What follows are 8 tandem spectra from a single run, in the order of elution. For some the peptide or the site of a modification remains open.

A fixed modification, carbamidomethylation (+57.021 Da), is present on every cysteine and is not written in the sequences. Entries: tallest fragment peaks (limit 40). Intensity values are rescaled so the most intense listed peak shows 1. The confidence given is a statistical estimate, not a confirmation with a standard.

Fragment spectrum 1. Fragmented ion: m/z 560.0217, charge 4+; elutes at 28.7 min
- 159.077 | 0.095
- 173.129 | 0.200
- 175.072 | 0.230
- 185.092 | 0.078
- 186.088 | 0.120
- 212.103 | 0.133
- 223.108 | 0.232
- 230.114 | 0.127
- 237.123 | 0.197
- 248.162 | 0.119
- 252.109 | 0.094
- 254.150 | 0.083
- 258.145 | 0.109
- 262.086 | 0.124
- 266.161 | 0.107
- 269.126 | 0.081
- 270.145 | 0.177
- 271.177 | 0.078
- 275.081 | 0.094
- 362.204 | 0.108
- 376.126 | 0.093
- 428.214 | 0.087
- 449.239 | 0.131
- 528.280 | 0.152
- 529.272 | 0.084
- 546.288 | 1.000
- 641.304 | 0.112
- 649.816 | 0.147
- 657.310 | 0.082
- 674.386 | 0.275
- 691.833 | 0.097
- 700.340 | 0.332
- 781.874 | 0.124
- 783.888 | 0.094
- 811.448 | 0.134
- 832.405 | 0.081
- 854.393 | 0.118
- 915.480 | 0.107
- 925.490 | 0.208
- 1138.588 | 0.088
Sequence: SSLGTQTYTCNVNHKPSNTK (confident)
Explained intensity: 77%
Source protein: Immunoglobulin heavy constant gamma 3 (IGHG3, P01860)
Peak assignments:
248.162,y2
362.204,y3
449.239,y4
546.288,y5
674.386,y6
811.448,y7
925.490,y8
1138.588,y10
649.816,y11(2+)
700.340,y12(2+)
781.874,y13(2+)
832.405,y14(2+)
175.072,b2
528.280,y5-H2O
641.304,y11-NH3(2+)
691.833,y12-NH3(2+)
270.145,b3-H2O
428.214,b5-H2O
657.310,b7-H2O
159.077,internal GT
185.092,internal PS
212.103,internal TQ-H2O
230.114,internal TQ
252.109,internal NH
258.145,internal SLG
262.086,internal TC
266.161,internal HK
275.081,internal CN
376.126,internal TCN

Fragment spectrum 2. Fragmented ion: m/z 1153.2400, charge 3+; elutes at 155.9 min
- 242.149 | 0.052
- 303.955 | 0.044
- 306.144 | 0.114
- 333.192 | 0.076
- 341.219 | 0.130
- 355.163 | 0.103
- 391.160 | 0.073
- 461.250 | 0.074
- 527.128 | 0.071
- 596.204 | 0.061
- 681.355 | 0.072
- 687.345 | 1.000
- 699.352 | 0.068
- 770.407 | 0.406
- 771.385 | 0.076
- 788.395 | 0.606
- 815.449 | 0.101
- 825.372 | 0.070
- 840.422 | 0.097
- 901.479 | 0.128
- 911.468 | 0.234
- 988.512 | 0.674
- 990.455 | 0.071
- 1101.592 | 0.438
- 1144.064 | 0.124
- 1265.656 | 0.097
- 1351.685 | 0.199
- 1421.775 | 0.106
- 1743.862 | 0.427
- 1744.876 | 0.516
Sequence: (+43.01)-KAGVETTTPSKQSNNKYAASSYLSLTPEQWK (probable)
Explained intensity: 69%
Peak assignments:
333.192,y2
461.250,y3
687.345,y5
788.395,y6
901.479,y7
988.512,y8
1101.592,y9
1351.685,y11
1743.862,y15
306.144,internal YAA
355.163,internal PEQ
1744.876,y15 iso1

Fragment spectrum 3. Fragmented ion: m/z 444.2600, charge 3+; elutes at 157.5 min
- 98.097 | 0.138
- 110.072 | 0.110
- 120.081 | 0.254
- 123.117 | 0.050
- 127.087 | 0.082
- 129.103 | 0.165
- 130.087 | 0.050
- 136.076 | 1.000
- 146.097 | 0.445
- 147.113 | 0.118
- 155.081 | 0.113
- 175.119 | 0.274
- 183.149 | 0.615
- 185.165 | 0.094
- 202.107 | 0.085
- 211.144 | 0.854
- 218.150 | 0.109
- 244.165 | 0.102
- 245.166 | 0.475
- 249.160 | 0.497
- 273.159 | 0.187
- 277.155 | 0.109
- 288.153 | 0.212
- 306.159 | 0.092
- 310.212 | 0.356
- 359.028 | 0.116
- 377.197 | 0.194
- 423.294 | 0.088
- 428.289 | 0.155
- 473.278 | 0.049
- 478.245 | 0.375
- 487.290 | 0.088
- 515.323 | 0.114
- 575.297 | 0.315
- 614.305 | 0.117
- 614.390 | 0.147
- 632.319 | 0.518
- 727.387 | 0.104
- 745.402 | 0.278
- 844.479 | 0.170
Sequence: YLPLVLGPTAMR (probable)
Explained intensity: 69%
Source protein: Myeloperoxidase (MPO, P05164)
Peak assignments:
175.119,y1
306.159,y2
377.197,y3
478.245,y4
575.297,y5
288.153,y5(2+)
632.319,y6
745.402,y7
844.479,y8
277.155,b2
487.290,b4
614.305,y6-H2O
727.387,y7-H2O
249.160,a2
127.087,internal GP-CO
155.081,internal GP
183.149,internal LP-CO
211.144,internal LP
310.212,internal PLV
423.294,internal LPLV
136.076,imm Y

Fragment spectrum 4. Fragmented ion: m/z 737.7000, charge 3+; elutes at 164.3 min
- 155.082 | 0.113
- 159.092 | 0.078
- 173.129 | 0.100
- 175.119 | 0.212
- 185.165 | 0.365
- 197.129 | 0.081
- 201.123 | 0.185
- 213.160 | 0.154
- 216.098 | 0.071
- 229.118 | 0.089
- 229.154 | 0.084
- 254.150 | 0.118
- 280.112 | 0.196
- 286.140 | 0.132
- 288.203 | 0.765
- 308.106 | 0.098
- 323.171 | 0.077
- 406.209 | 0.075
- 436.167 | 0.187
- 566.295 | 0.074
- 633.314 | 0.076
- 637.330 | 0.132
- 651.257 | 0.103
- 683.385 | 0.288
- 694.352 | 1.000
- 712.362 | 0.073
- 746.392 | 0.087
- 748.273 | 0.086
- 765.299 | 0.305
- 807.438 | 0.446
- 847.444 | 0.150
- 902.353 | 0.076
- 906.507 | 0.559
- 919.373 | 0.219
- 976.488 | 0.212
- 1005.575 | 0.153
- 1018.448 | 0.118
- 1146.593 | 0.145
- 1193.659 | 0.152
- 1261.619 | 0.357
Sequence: CFQSQNPGVSTVVLGAYDLR (confident)
Explained intensity: 76%
Source protein: Azurocidin (AZU1, P20160)
Peak assignments:
175.119,y1
288.203,y2
566.295,y4
637.330,y5
694.352,y6
807.438,y7
906.507,y8
1005.575,y9
1193.659,y11
308.106,b2
436.167,b3
651.257,b5
765.299,b6
919.373,b8
1018.448,b9
748.273,b6-NH3
902.353,b8-NH3
280.112,a2
155.082,internal PG
173.129,internal TV-CO
185.165,internal VL-CO
201.123,internal TV
213.160,internal VL
216.098,internal QS
229.118,internal DL
254.150,internal PGV

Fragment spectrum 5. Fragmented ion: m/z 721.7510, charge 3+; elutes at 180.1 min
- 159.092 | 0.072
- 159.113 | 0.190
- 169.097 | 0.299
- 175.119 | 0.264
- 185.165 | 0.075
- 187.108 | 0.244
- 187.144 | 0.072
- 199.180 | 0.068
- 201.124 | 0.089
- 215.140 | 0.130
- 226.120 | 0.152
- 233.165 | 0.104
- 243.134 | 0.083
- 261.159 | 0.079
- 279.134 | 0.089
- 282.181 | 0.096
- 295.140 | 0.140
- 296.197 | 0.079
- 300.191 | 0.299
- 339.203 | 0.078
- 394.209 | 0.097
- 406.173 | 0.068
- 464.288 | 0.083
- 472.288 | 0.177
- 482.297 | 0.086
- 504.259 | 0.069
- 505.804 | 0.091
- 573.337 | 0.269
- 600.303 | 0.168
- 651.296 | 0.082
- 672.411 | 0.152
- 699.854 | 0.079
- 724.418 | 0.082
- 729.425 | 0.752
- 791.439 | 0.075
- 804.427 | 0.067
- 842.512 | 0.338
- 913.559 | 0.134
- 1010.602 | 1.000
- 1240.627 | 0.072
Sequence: SVLVTIEPAGSVPALGVTPTVR (probable)
Explained intensity: 74%
Source protein: Basement membrane-specific heparan sulfate proteoglycan core protein (HSPG2, P98160)
Peak assignments:
175.119,y1
472.288,y4
573.337,y5
672.411,y6
729.425,y7
842.512,y8
1010.602,y10
505.804,y10(2+)
187.108,b2
300.191,b3
169.097,b2-H2O
282.181,b3-H2O
482.297,b5-H2O
724.418,b7-H2O
159.113,a2
187.144,internal TI-CO
201.124,internal VT
215.140,internal TI
226.120,internal PAG
243.134,internal IE
339.203,internal PALG

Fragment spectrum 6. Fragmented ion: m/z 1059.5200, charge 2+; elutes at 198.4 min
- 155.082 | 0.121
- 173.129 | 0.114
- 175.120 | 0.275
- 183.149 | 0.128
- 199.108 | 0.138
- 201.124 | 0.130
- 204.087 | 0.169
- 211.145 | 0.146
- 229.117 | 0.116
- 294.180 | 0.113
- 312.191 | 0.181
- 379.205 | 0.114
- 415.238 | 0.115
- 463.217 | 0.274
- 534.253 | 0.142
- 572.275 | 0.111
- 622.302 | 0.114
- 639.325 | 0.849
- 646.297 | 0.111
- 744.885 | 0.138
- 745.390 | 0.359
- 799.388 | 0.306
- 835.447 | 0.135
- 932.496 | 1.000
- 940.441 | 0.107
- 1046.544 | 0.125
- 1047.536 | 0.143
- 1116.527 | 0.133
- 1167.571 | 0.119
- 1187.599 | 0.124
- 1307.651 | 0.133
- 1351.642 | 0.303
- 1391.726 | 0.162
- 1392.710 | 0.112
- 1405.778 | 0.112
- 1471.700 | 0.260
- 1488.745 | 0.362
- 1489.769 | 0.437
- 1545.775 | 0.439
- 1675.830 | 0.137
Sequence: LPTMEGPPTFN(+0.98)PPVPYFGR (possible); LPTMEGPPTFNPPVPYFGR via the M+1 peak (possible)
The extra dalton could be deamidation or an isotope peak.
Source protein: Galectin-4 (LGALS4, P56470)
Peak assignments (first sequence):
175.120,y1
379.205,y3
639.325,y5
835.447,y7
932.496,y8
1047.536,y9
1392.710,y12
1489.769,y13
745.390,y13(2+)
1675.830,y15
211.145,b2
312.191,b3
572.275,b5
622.302,y5-NH3
294.180,b3-H2O
183.149,a2
155.082,internal GP
199.108,internal PT

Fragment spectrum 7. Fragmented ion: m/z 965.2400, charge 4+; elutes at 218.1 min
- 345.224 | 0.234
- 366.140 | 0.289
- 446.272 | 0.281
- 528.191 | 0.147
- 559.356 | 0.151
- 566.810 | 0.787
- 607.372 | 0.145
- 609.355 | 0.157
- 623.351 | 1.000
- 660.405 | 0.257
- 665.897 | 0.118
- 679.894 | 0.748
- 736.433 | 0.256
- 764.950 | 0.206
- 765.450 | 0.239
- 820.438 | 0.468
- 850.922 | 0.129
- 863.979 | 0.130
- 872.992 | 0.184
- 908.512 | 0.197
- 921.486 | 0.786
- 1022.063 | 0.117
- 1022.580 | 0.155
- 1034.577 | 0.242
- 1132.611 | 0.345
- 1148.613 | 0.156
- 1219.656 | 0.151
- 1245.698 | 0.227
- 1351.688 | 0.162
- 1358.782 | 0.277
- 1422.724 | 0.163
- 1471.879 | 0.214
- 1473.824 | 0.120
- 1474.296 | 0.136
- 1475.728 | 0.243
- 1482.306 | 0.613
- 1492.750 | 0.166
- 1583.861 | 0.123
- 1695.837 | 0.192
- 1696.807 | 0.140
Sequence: PSCCHPRLSLHRPALEDLLLGSEANLTCTLTGLR (probable)
Explained intensity: 35%
Source protein: Immunoglobulin heavy constant alpha 1 (IGHA1, P01876)
Peak assignments:
345.224,y3
446.272,y4
559.356,y5
660.405,y6
820.438,y7
921.486,y8
1034.577,y9
1148.613,y10
1219.656,y11
1492.750,y14
1482.306,y27(2+)
1475.728,y14-NH3

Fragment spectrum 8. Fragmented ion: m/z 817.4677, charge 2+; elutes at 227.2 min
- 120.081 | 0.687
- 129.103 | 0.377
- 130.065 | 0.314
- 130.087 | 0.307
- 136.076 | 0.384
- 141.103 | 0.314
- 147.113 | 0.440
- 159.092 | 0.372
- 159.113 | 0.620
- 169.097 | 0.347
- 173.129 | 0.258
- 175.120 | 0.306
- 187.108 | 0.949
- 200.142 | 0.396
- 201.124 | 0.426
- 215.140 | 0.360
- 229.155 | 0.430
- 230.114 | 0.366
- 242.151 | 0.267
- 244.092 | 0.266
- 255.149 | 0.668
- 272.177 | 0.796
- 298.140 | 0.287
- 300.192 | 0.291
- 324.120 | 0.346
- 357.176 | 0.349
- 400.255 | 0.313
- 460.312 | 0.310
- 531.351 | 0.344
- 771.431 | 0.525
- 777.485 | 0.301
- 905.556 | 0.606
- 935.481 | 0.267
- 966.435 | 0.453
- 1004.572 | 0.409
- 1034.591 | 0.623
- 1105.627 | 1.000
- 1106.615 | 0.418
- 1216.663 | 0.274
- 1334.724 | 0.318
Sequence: SVLTQAEGAFVASLIK (probable)
Explained intensity: 50%
Peak assignments:
147.113,y1
460.312,y4
531.351,y5
777.485,y7
1034.591,y10
1105.627,y11
1334.724,y13
187.108,b2
300.192,b3
129.103,y1-H2O
130.087,y1-NH3
1216.663,y12-NH3
169.097,b2-H2O
159.113,a2
173.129,internal SL-CO
201.124,internal SL
215.140,internal LT
230.114,internal TQ
120.081,imm F

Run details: The sample under study is from Homo sapiens. Conditions of this sample: material: colon mucosa biopsy (sigmoid); clinical group: ulcerative colitis (non-inflamed tissue); method: nanoLC C18, Q Exactive Plus, positive DDA, label-free. Fragmentation by HCD.